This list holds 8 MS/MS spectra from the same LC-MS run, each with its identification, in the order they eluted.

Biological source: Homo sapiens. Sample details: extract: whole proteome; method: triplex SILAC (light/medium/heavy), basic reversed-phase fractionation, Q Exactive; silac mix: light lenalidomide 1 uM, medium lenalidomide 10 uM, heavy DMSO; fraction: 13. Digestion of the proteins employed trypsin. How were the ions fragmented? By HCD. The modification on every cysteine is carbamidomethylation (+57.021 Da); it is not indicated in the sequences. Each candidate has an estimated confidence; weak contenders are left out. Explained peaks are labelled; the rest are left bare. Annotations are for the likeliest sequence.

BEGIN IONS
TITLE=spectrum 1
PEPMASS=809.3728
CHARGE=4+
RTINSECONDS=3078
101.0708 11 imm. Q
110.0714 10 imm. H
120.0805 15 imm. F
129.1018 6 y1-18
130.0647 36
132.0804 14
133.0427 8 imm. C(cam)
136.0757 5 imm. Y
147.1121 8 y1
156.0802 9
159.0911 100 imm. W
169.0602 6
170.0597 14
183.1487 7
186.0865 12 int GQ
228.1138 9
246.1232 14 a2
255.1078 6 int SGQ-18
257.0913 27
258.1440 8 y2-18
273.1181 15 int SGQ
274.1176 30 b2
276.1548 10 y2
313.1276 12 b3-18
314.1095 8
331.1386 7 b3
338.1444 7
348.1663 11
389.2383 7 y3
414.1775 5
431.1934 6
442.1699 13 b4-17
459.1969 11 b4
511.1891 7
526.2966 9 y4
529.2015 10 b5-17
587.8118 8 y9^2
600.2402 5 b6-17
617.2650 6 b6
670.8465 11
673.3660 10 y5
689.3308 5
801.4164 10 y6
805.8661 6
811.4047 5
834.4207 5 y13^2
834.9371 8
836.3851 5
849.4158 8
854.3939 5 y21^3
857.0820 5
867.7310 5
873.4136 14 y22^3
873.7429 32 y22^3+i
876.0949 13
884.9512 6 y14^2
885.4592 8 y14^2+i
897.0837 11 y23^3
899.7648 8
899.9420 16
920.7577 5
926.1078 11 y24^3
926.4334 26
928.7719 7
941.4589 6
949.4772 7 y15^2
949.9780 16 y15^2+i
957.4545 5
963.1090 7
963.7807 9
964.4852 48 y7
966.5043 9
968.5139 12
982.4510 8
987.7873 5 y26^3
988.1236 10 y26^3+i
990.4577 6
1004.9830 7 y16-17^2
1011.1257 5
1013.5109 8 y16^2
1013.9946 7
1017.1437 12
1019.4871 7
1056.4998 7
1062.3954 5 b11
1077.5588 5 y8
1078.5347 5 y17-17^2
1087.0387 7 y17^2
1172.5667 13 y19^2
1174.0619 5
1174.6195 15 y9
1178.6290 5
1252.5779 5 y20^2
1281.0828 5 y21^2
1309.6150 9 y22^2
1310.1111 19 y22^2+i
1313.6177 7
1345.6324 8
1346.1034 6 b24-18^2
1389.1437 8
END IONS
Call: WSGQSAGGCGNFQETHKNNPIYQFHIEK (0.99)
Theoretical neutral mass: 3233.4737 Da
Precursor mass error: -3.6 ppm
Bonds covered: 22 of 27
Source protein: Calpain-7 (CAPN7, Q9Y6W3)
Species: Homo sapiens
Precursor neutral mass: 3233.462 Da
Residues whose order the peaks leave open: W1-S2, G10-N11, H16-N19

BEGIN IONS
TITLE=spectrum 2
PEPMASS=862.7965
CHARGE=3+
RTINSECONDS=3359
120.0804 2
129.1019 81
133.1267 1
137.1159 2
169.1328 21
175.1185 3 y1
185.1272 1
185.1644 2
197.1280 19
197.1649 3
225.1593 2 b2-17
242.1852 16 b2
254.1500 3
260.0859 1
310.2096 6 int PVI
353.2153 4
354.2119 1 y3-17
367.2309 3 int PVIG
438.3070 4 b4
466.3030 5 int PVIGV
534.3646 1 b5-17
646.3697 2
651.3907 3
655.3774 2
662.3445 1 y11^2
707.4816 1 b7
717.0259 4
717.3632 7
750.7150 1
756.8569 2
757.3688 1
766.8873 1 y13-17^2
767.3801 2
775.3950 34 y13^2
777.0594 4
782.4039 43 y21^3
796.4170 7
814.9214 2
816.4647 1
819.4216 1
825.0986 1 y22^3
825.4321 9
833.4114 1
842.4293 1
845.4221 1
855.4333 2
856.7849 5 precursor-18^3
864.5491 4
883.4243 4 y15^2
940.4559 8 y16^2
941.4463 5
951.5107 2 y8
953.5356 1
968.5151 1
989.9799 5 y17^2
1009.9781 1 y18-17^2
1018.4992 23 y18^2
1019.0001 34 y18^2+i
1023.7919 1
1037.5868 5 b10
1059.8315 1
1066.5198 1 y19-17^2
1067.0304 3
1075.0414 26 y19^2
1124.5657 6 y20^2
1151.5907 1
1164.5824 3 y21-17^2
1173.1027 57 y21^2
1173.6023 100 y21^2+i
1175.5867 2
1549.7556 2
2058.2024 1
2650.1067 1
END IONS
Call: LKPVIGVNTDPERSEGHLCLPVR (0.99)
Theoretical neutral mass: 2585.3748 Da
Precursor mass error: -2.8 ppm
Bonds covered: 12 of 22
Source protein: NAD kinase 2, mitochondrial (NADK2, Q4G0N4)
Species: Homo sapiens
Precursor neutral mass: 2585.368 Da
Residues whose order the peaks leave open: T9-D10, P11-E12, R13-E15, G16-V22

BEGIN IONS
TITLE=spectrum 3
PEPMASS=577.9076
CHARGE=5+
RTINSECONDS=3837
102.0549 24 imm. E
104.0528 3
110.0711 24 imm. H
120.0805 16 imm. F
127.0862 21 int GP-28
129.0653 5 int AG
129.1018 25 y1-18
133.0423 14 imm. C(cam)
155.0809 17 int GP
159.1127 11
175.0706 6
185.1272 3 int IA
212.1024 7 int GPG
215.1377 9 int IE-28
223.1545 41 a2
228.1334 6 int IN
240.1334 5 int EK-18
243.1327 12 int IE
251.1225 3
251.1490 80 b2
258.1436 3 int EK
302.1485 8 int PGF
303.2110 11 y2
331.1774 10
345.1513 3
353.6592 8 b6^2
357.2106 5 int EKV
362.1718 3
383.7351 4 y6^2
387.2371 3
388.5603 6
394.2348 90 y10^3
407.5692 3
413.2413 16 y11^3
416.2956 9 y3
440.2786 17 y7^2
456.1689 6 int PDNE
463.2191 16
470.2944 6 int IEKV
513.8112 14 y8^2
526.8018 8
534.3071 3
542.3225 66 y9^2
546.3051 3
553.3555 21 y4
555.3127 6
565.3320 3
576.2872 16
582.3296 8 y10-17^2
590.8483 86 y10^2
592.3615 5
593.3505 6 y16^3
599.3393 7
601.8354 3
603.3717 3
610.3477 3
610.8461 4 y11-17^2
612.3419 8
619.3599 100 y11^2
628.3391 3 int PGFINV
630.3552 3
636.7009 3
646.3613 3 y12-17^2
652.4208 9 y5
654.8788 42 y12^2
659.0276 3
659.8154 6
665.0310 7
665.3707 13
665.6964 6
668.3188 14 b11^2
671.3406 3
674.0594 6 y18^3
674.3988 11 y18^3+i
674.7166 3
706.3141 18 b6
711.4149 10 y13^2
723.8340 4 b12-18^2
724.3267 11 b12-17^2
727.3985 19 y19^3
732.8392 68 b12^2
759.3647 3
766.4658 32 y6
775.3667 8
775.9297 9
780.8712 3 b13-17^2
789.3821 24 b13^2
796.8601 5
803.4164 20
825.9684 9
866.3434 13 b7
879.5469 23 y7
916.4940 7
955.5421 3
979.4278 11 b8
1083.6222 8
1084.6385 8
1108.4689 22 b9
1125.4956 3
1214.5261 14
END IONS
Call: HLPDNECIEKVEIAGPGFINVHLRK (0.99)
Theoretical neutral mass: 2884.5018 Da
Precursor mass error: -0.1 ppm
Bonds covered: 18 of 24
Source protein: Arginine--tRNA ligase, cytoplasmic (RARS1, P54136)
Species: Homo sapiens
Precursor neutral mass: 2884.502 Da
Residues whose order the peaks leave open: H1-L2, P3-E6, K10-V11, R24-K25

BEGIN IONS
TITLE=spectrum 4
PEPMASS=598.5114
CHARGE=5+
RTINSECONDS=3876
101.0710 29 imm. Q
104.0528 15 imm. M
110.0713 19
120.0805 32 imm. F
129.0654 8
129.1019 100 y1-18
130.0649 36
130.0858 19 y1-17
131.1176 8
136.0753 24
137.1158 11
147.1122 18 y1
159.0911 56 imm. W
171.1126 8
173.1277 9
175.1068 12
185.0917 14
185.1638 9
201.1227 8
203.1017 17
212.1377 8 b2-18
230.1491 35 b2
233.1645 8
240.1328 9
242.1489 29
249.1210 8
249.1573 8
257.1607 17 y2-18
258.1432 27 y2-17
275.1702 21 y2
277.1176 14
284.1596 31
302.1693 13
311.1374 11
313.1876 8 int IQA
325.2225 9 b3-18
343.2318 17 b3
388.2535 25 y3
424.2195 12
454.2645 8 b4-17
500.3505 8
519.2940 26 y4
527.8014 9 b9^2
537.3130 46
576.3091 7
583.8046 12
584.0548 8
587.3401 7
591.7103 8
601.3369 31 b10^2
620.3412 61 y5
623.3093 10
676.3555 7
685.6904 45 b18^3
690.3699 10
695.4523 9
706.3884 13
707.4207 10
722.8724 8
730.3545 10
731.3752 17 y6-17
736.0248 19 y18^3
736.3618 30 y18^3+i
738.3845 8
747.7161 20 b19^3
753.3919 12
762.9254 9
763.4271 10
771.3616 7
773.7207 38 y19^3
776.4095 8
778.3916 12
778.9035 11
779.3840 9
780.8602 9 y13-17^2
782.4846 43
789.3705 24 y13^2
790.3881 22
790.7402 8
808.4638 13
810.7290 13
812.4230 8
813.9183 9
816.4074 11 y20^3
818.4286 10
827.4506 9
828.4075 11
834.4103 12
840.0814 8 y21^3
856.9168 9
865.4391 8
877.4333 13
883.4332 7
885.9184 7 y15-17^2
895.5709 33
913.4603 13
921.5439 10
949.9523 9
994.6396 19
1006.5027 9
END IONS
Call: TKIQAQIDRFPIGDREGEWQTMIQK (0.99)
Theoretical neutral mass: 2987.5287 Da
Precursor mass error: -2.7 ppm
Bonds covered: 16 of 24
Source protein: Ran-binding protein 9 (RANBP9, Q96S59)
Species: Homo sapiens
Precursor neutral mass: 2987.521 Da
Residues whose order the peaks leave open: T1-K2, D8-R9, P11-I12, G13-E18

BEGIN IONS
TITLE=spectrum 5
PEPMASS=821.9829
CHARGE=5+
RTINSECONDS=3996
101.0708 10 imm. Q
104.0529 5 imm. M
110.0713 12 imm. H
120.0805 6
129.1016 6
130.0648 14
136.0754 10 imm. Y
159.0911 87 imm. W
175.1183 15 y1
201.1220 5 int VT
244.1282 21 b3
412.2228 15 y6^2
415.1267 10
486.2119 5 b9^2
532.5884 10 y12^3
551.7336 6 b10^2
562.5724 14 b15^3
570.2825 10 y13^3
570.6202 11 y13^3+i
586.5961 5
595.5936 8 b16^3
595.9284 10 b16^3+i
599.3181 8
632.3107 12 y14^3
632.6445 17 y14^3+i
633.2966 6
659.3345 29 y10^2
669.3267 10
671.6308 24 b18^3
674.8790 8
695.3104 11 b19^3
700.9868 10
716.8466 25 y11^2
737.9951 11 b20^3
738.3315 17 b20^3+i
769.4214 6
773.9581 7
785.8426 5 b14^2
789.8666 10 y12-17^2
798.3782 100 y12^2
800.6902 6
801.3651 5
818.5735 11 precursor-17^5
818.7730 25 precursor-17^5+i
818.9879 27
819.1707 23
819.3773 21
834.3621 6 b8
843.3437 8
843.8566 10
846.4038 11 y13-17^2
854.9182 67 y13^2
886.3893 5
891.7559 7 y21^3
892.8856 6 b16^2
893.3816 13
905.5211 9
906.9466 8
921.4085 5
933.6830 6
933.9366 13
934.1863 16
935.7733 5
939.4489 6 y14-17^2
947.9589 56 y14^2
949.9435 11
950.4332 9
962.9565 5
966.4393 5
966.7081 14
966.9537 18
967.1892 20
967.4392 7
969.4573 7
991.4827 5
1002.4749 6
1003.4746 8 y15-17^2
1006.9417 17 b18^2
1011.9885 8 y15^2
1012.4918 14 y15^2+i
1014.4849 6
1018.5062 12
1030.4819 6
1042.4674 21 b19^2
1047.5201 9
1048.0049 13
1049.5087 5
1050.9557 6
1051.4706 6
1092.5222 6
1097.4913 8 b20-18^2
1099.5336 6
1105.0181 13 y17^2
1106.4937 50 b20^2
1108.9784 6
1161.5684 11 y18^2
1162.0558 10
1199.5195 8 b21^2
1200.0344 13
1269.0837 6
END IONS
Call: SGVMSEKDHMVTMHDVLDAQWLYDNHKDESYLRR (0.99)
Theoretical neutral mass: 4104.8881 Da
Precursor mass error: -2.4 ppm
Bonds covered: 18 of 33
Source protein: H/ACA ribonucleoprotein complex subunit DKC1 (DKC1, O60832)
Species: Homo sapiens
Precursor neutral mass: 4104.878 Da
Residues whose order the peaks leave open: S1-V3, M4-D8, V11-M13, N25-D28, E29-R33

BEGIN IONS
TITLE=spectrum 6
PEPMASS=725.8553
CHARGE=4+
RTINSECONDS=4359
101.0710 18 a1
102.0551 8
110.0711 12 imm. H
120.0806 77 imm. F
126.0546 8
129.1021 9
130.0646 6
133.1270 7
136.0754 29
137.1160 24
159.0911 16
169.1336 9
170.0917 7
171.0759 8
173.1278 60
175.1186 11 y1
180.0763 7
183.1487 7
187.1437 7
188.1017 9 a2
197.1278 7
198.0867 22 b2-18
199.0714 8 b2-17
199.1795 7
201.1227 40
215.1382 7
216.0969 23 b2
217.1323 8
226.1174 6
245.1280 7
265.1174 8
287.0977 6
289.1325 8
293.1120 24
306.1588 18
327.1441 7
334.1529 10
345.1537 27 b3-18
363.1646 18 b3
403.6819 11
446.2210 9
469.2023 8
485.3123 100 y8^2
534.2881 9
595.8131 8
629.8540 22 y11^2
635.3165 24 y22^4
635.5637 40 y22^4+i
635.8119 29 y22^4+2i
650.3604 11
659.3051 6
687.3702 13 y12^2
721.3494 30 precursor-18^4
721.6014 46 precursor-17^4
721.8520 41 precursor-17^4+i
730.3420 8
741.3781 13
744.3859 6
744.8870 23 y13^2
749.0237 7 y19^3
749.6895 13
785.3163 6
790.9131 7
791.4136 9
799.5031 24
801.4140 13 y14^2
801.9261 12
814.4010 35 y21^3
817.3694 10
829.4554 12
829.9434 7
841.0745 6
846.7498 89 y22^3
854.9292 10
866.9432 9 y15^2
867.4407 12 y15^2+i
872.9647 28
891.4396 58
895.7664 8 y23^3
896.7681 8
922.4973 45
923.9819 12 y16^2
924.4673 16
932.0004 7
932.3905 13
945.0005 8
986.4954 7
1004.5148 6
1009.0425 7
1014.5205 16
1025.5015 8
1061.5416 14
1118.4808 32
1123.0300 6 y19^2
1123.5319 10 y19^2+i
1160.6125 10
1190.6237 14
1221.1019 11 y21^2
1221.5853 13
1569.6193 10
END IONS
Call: QSFPPVCTHNMLDDSSDPILTTIRR (0.99)
Theoretical neutral mass: 2899.3957 Da
Precursor mass error: -1.2 ppm
Bonds covered: 12 of 24
Source protein: Glycogen [starch] synthase, muscle (GYS1, P13807)
Species: Homo sapiens
Precursor neutral mass: 2899.392 Da
Residues whose order the peaks leave open: Q1-S2, P5-V6, C7-H9, S15-D17, P18-R24

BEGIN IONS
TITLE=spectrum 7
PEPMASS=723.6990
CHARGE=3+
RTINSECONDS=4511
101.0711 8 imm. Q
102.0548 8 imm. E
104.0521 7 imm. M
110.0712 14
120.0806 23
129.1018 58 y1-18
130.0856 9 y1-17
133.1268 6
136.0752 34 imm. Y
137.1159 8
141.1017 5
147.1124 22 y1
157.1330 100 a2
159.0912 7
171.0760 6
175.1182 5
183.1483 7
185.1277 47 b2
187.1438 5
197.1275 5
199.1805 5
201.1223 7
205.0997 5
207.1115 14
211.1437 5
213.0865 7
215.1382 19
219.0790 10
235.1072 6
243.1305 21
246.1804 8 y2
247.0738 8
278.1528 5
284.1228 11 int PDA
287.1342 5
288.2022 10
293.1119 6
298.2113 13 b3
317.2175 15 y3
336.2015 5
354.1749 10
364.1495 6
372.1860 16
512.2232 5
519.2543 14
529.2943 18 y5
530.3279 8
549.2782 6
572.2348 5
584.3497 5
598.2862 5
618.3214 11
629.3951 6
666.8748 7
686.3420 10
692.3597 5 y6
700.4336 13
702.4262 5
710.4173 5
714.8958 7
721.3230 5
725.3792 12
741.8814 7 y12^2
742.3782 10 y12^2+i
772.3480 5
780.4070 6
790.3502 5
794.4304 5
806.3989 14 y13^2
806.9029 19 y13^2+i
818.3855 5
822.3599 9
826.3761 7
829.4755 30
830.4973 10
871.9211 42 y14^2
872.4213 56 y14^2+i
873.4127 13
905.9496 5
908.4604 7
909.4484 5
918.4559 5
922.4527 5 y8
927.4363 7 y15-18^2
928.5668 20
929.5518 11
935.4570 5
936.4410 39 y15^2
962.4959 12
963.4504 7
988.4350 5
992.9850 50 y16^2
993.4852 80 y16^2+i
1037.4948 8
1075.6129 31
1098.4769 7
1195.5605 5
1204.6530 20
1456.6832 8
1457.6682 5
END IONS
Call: AILEMEQYIRETYPDAVK (0.99)
Theoretical neutral mass: 2168.0824 Da
Precursor mass error: -3.3 ppm
Bonds covered: 11 of 17
Source protein: Non-structural maintenance of chromosomes element 1 homolog (NSMCE1, Q8WV22)
Species: Homo sapiens
Precursor neutral mass: 2168.075 Da
Residues whose order the peaks leave open: A1-I2, Q7-R10, E11-T12, P14-D15

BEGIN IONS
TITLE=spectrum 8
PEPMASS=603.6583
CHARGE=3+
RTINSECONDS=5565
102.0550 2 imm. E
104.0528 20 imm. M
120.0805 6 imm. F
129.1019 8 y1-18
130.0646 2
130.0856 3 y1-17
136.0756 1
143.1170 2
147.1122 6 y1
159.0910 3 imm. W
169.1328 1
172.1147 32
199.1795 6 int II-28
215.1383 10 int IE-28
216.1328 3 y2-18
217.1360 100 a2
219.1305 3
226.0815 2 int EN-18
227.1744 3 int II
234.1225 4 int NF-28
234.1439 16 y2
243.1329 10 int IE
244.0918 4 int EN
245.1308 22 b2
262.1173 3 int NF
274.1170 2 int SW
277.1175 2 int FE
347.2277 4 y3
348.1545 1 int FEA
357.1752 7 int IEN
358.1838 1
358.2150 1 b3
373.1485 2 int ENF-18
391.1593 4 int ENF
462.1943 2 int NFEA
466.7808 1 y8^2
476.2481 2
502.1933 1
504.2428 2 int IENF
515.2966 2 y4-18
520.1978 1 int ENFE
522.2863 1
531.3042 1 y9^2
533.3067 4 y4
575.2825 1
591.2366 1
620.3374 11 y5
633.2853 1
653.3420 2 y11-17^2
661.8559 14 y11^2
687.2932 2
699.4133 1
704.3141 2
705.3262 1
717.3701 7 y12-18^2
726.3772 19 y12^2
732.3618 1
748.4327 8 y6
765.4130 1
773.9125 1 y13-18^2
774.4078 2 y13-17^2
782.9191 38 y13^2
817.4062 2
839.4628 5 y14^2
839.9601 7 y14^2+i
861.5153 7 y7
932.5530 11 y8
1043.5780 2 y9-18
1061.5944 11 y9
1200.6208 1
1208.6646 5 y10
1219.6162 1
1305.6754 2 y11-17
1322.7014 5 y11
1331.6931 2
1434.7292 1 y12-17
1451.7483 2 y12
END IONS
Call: MIIENFEALKSWLSK (0.99)
Theoretical neutral mass: 1807.9542 Da
Precursor mass error: -0.6 ppm
Bonds covered: 14 of 14
Source protein: RNA-binding protein 26 (RBM26, Q5T8P6)
Species: Homo sapiens
Precursor neutral mass: 1807.953 Da
Residues whose order the peaks leave open: none